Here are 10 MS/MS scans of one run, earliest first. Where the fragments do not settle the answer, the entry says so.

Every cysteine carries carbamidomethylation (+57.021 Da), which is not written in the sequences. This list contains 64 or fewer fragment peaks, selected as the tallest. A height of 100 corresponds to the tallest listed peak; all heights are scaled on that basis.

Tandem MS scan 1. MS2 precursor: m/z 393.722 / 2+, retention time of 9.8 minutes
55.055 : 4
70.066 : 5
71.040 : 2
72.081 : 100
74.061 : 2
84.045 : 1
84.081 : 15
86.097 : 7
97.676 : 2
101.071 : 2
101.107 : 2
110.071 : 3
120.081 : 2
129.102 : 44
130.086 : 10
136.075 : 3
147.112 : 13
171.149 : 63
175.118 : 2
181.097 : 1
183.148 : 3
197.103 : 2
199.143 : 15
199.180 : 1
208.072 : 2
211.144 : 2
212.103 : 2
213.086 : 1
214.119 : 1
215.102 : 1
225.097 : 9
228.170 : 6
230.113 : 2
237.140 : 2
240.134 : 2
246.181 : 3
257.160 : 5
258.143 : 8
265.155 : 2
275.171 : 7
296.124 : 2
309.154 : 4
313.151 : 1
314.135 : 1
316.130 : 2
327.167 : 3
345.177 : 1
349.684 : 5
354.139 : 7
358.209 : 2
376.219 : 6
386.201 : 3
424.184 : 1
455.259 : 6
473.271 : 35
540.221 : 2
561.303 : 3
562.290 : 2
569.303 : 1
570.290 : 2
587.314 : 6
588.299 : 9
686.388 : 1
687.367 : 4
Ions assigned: y1 +K at 147.112 | y2 +Q at 275.171 | y3 +T at 376.219 | y4 +P at 473.271 | y4^2 at 237.140 | y5 +N[Deamidated] at 588.299 | y6 +V at 687.367 | b2 +VV at 199.143 | y1-18 at 129.102 | y1-17 at 130.086 | y2-18 at 257.160 | y2-17 at 258.143 | y3-18 at 358.209 | y4-18 at 455.259 | y5-18 at 570.290 | a2 at 171.149 | TQ-18 internal at 212.103 | N[Deamidated]P internal at 213.086 | VN[Deamidated] internal at 215.102 | TQ internal at 230.113 | N[Deamidated]PT-18 internal at 296.124 | PTQ-18 internal at 309.154 | N[Deamidated]PT internal at 314.135 | PTQ internal at 327.167 | P immonium at 70.066 | V immonium at 72.081 | T immonium at 74.061 | Q-17 immonium at 84.045 | K-17 immonium at 84.081 | Q immonium at 101.071 | K immonium at 101.107
Best match: VVN[Deamidated]PTQK
Probability: 98%

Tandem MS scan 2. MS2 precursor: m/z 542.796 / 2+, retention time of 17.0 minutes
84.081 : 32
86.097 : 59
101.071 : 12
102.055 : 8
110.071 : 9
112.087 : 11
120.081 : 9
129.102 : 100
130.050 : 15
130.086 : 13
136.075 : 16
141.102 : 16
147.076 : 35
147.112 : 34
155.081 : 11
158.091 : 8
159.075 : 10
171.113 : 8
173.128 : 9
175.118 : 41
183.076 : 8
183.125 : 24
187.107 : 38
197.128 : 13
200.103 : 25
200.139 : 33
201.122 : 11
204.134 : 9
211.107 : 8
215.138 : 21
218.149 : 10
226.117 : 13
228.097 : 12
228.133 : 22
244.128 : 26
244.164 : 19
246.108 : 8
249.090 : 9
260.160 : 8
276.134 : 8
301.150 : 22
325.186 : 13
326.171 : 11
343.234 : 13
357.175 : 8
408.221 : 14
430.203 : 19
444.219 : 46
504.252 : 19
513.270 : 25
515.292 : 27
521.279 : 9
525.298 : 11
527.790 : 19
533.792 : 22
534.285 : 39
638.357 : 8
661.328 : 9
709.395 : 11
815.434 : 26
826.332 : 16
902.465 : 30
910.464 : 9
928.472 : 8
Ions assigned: y1 +R at 175.118 | y5 at 504.252 | y8 +PTL at 815.434 | y8^2 at 408.221 | y9 +S at 902.465 | b1 +[Delta:H(2)C(2)]-R at 183.125 | b6 at 638.357 | b7 +A at 709.395 | b9 +SN at 910.464 | y1-17 at 158.091 | y4-17 at 430.203 | precursor-18^2 at 533.792 | precursor-17^2 at 534.285 | L/I immonium at 86.097 | R-17 immonium at 112.087
Best match: [Delta:H(2)C(2)]-RSPTLGASNR
Probability: 85%
Species: Homo sapiens

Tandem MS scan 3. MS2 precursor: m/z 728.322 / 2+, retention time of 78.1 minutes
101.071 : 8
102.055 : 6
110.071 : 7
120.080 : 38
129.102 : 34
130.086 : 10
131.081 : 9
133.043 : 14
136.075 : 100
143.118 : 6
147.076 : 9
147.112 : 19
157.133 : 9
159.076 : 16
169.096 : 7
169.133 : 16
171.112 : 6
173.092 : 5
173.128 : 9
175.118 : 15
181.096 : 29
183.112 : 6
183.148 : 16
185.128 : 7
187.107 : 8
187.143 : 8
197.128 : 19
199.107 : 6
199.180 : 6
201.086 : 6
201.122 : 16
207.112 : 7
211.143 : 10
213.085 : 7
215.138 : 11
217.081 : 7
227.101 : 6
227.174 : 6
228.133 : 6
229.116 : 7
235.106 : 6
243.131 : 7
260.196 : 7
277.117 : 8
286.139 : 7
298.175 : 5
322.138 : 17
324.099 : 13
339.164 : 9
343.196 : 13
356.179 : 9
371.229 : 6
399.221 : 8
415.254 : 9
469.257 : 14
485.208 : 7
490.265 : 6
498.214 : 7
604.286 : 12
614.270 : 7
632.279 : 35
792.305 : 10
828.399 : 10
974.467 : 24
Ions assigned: y2 +GA at 147.076 | y4 +PV at 343.196 | y5 +F at 490.265 | y9 at 974.467 | b2 +SA at 159.076 | b3 +Y at 322.138 | y3-18 at 228.133 | a2 at 131.081 | PYSHF internal at 632.279 | H immonium at 110.071 | F immonium at 120.080 | C(cam) immonium at 133.043 | Y immonium at 136.075
Best match: SAYCPYSHFPVGA
Probability: 80%

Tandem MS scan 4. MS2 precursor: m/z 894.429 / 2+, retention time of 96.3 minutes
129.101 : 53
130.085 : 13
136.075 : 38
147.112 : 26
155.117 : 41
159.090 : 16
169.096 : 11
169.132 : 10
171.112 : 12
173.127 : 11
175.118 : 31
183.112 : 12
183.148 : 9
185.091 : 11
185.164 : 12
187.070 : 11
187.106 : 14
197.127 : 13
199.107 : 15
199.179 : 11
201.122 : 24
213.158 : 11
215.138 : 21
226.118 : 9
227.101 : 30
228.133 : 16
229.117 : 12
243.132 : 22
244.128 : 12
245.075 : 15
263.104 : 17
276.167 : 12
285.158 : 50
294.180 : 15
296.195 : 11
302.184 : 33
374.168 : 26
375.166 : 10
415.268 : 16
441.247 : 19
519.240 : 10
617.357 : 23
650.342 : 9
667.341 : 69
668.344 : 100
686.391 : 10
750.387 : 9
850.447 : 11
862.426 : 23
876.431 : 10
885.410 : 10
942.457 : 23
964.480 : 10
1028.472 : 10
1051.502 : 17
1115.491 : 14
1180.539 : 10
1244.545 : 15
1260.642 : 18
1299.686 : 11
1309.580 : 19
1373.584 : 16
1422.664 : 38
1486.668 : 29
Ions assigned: y1 +R at 175.118 | y6 at 750.387 | y8 +YD at 1028.472 | y9 +S at 1115.491 | y10 +E at 1244.545 | y11 +E at 1373.584 | y12 +L at 1486.668 | b2 +[Delta:H(2)C(2)]-FK at 302.184 | b3 +L at 415.268 | y9-64 at 1051.502 | y10-64 at 1180.539 | y11-64 at 1309.580 | y12-64 at 1422.664 | b2-17 at 285.158 | precursor-64^2 at 862.426 | precursor-18^2 at 885.410 | Y immonium at 136.075
Best match: [Delta:H(2)C(2)]-FKLEESYDM[Oxidation]ESVLR
Probability: 80%

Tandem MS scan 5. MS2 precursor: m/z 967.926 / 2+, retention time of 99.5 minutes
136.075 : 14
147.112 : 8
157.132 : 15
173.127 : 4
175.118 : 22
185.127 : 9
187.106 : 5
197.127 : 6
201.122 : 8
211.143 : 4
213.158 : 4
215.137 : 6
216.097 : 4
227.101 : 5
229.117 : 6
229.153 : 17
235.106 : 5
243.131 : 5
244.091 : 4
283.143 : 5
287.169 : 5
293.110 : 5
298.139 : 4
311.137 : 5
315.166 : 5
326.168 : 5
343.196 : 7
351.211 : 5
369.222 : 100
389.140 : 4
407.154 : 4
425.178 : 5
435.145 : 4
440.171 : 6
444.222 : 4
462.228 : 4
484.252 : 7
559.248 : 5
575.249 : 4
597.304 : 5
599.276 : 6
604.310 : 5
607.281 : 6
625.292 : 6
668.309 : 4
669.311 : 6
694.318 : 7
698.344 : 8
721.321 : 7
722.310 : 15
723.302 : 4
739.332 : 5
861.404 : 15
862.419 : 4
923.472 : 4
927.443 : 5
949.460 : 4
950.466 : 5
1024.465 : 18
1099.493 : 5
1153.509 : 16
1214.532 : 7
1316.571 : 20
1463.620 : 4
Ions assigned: y1 +R at 175.118 | y3 +PP at 369.222 | y4 +D at 484.252 | y5 +D at 599.276 | y6 +V at 698.344 | y7 +Y at 861.404 | y8 +Y at 1024.465 | y9 +E at 1153.509 | y10 +Y at 1316.571 | b2 +AL at 185.127 | y3-18 at 351.211 | a2 at 157.132 | FY-28 internal at 283.143 | YE internal at 293.110 | FY internal at 311.137 | GN[Deamidated]N[Deamidated]F internal at 435.145 | Y immonium at 136.075
Best match: ALGN[Deamidated]N[Deamidated]FYEYYVDDPPR
Probability: 85%
Species: Homo sapiens

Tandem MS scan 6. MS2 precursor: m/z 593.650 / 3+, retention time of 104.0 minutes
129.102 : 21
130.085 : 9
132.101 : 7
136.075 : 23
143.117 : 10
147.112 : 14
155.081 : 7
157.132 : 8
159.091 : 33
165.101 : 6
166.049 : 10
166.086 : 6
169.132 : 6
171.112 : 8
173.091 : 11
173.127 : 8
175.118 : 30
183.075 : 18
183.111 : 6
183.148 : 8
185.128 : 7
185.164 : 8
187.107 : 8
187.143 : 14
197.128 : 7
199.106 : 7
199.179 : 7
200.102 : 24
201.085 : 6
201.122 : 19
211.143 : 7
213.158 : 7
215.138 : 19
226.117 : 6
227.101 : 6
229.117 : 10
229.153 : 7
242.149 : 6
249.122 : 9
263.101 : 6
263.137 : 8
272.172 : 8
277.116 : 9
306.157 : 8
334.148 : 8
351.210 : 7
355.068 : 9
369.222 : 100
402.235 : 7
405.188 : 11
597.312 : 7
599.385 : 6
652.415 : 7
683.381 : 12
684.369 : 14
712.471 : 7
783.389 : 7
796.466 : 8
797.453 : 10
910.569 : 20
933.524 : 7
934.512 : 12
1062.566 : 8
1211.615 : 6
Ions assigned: y1 +R at 175.118 | y2 +P at 272.172 | y3 +P at 369.222 | y6 +SLN[Deamidated] at 684.369 | y7 +I at 797.453 | y8 +H at 934.512 | y9 +Q at 1062.566 | b2 +AQ at 200.102 | b2-17 at 183.075 | W immonium at 159.091
Best match: AQWFAIQHISLN[Deamidated]PPR
Probability: 90%
Lower-ranked matches: AQWFAIQ[Deamidated]HISLNPPR (prob. 10%)
Localization is not certain.
Species: Homo sapiens

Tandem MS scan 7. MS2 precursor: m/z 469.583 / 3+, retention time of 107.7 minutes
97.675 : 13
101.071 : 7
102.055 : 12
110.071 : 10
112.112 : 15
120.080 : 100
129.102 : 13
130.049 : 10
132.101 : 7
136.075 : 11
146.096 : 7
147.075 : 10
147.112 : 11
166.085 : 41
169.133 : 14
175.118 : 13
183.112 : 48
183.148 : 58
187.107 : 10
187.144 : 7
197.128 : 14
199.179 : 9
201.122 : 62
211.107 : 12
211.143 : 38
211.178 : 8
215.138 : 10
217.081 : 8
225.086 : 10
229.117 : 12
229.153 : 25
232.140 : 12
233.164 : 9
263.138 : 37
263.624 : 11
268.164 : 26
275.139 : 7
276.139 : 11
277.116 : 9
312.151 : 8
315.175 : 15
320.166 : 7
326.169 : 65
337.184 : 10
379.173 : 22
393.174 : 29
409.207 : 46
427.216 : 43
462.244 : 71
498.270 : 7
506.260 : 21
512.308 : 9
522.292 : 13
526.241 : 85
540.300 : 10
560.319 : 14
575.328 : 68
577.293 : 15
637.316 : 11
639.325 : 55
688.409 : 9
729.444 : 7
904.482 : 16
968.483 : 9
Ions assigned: y1 +R at 175.118 | y2 +G at 232.140 | y3 +M[Oxidation] at 379.173 | y4 +F at 526.241 | y4^2 at 263.624 | y5 +I at 639.325 | y5^2 at 320.166 | y8 +N[Deamidated]TI at 968.483 | b2 +EV at 229.117 | b3 +P at 326.169 | y3-64 at 315.175 | y4-64 at 462.244 | y5-64 at 575.328 | y6-64 at 688.409 | y8-64 at 904.482 | b2-18 at 211.107 | b6-18 at 637.316 | a1 at 102.055 | a2 at 201.122 | PLN[Deamidated]T internal at 427.216 | PLN[Deamidated]TI internal at 540.300 | F immonium at 120.080
Best match: EVPLN[Deamidated]TIIFM[Oxidation]GR
Probability: 95%
Species: Homo sapiens

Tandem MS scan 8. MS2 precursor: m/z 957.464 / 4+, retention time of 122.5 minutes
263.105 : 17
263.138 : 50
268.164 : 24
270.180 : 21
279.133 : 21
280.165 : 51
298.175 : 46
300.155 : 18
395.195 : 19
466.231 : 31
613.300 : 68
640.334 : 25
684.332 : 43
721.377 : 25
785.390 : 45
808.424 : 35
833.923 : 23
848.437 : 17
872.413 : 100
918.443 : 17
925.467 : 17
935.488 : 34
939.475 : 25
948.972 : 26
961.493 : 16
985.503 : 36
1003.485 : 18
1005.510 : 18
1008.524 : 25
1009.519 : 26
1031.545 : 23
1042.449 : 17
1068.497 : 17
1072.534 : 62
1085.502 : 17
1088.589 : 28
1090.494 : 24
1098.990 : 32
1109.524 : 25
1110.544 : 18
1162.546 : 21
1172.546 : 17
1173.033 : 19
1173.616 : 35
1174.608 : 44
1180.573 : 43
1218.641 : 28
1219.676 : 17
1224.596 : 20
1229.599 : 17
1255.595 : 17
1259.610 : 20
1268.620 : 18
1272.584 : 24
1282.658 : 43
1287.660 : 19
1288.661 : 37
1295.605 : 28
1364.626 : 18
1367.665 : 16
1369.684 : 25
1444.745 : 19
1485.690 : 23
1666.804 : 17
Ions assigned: y3 +M[Oxidation]TK at 395.195 | y4 +A at 466.231 | y5 +F at 613.300 | y6 +A at 684.332 | y7 +T at 785.390 | y8 +S at 872.413 | y9 +I at 985.503 | y10 +S at 1072.534 | y12 +PL at 1282.658 | y13 +S at 1369.684 | b9 at 1109.524 | b10 +A at 1180.573 | b11 +D at 1295.605 | b18^2 at 1042.449 | b19^2 +I at 1098.990 | b20^2 +F at 1172.546 | b22^2 +LS at 1272.584 | b10-18 at 1162.546 | b12-18 at 1364.626 | b19-17^2 at 1090.494 | LSP-18 internal at 280.165 | LSP internal at 298.175 | LAD internal at 300.155
Best match: FATTFYQHLADSKNDN[Deamidated]DNIFLSPLSISTAFAM[Oxidation]TK isolated at M+1
Probability: 50%
Lower-ranked matches: FATTFYQHLADSKNDNDN[Deamidated]IFLSPLSISTAFAM[Oxidation]TK isolated at M+1 (prob. 40%)
Species: Homo sapiens

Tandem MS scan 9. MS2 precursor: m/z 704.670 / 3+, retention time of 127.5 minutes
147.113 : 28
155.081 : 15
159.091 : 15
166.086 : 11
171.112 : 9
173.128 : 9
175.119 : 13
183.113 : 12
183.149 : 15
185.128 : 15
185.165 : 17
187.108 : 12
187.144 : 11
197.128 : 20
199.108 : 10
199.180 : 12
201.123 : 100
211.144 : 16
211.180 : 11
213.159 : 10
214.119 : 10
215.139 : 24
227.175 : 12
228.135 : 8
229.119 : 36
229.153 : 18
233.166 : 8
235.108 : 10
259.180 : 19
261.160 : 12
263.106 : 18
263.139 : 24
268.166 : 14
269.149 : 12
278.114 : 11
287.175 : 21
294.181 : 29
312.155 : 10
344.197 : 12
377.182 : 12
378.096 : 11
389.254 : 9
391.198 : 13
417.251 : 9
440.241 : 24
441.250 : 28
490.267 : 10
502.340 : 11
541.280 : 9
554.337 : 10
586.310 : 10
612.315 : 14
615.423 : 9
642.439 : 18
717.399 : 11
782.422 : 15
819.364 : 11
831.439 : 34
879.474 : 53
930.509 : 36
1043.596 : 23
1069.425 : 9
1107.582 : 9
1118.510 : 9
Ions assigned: y1 +K at 147.113 | y2 +F at 294.181 | y3 +F at 441.250 | y4 +I at 554.337 | y5 +Y at 717.399 | y6 +N at 831.439 | y7 +V at 930.509 | y8 +L at 1043.596 | b2 +DL at 229.119 | b9 at 1069.425 | b10-64 at 1118.510 | a2 at 201.123 | VNY internal at 377.182 | NYI internal at 391.198 | LVNY internal at 490.267
Best match: DLDSQTM[Dioxidation]M[Oxidation]VLVNYIFFK
Probability: 85%
Species: Homo sapiens

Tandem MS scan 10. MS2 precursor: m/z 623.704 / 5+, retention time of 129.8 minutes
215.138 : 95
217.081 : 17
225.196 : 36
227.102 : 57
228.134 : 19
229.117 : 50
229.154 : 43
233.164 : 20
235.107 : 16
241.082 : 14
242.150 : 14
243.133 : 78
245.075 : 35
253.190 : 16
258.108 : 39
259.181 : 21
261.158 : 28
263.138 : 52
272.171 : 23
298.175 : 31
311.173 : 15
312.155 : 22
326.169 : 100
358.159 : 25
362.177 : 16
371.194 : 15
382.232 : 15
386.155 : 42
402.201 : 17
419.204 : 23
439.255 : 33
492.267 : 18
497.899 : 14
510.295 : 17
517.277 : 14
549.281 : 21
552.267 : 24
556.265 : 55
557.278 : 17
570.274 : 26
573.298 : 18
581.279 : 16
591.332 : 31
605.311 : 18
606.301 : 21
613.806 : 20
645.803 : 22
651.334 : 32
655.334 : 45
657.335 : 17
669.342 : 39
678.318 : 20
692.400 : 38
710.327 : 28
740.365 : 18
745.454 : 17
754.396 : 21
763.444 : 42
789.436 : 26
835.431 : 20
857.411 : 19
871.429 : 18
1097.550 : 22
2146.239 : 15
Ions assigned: y2 +PR at 272.171 | y3 +M[Oxidation] at 419.204 | y4 +H at 556.265 | y5 +V at 655.334 | y6 +V at 754.396 | y9^2 +MM[Dioxidation]L at 581.279 | y10^2 +E at 645.803 | y11^2 +E at 710.327 | b2 +EL at 243.133 | b5 +TPE at 570.274 | b6 +V at 669.342 | y4-64 at 492.267 | y5-64 at 591.332 | y9-64 at 1097.550 | y9-64^2 at 549.281 | y10-64^2 at 613.806 | y11-64^2 at 678.318 | b3-18 at 326.169 | b5-18 at 552.267 | b6-18 at 651.334 | a2 at 215.138 | LDE internal at 358.159 | LQE internal at 371.194 | PEVL internal at 439.255
Best match: ELTPEVLQEWLDELEEMM[Dioxidation]LVVHM[Oxidation]PR
Probability: 20%
Lower-ranked matches: ELTPEVLQEWLDELEEM[Dioxidation]MLVVHM[Oxidation]PR (prob. 20%)
Localization is not certain.

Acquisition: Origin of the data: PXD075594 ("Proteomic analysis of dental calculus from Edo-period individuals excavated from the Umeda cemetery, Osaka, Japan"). Organism of origin: Homo sapiens. Experimental condition: material: dental calculus (archaeological). Peptides were produced with trypsin as the protease. Instrument = Q Exactive Plus; fragmentation = HCD.